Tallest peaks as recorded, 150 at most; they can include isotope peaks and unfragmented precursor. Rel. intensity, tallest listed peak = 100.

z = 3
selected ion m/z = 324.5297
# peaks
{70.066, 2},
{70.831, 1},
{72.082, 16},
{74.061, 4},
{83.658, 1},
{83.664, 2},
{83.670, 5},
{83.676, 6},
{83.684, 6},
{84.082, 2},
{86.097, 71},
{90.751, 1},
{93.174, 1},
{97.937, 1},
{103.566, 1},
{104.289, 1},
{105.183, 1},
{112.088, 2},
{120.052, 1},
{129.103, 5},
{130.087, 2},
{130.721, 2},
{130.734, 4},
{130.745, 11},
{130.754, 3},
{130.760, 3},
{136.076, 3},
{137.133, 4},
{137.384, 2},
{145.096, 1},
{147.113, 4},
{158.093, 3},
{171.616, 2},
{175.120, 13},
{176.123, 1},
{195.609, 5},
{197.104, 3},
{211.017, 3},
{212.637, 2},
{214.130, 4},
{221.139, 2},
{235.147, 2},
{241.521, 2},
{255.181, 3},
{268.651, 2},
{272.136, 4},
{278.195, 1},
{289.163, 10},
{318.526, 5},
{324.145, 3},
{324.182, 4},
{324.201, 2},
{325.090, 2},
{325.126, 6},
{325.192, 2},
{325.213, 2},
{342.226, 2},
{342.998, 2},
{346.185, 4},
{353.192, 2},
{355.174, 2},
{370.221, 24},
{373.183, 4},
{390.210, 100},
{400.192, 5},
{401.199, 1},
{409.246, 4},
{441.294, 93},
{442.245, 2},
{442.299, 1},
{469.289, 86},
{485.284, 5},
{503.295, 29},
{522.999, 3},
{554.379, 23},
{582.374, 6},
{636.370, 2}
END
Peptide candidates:
#1 GRVGVITNR (confidence 0.99)
Modifications: none | Theoretical neutral mass: 970.5672 Da | Precursor error: +0.1 ppm | Bond coverage: 6 of 8 | Precursor neutral mass: 970.567 Da
Matched peaks:
m/z 72.082: V immonium
m/z 74.061: T immonium
m/z 86.097: L/I immonium
m/z 112.088: R-NH3 immonium
m/z 158.093: y1-NH3+
m/z 175.120: y1+
m/z 176.123: y1+ isotope
m/z 195.609: y3++
m/z 197.104: b2-NH3+
m/z 214.130: b2+
m/z 235.147: b5++
m/z 272.136: y2-NH3+
m/z 289.163: y2+
m/z 318.526: p-H2O+++
m/z 342.226: a4+
m/z 353.192: b4-NH3+
m/z 370.221: b4+
m/z 373.183: y3-NH3+
m/z 390.210: y3+
m/z 441.294: a5+
m/z 442.299: a5+ isotope
m/z 469.289: b5+
m/z 485.284: y4-H2O+
m/z 503.295: y4+
m/z 554.379: a6+
m/z 582.374: b6+

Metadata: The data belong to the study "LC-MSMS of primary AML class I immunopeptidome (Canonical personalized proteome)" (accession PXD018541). The sample derives from Homo sapiens. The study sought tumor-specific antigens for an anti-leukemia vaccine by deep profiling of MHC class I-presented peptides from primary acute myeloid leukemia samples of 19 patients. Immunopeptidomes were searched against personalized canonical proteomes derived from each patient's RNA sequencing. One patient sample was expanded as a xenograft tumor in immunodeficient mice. Recorded for this sample: material: xenograft tumor from NSG mouse; clinical group: acute myeloid leukemia; extract: MHC class I peptides. These are peptides measured without any protease digest. The mass spectrometer used for acquisition was Q Exactive HF.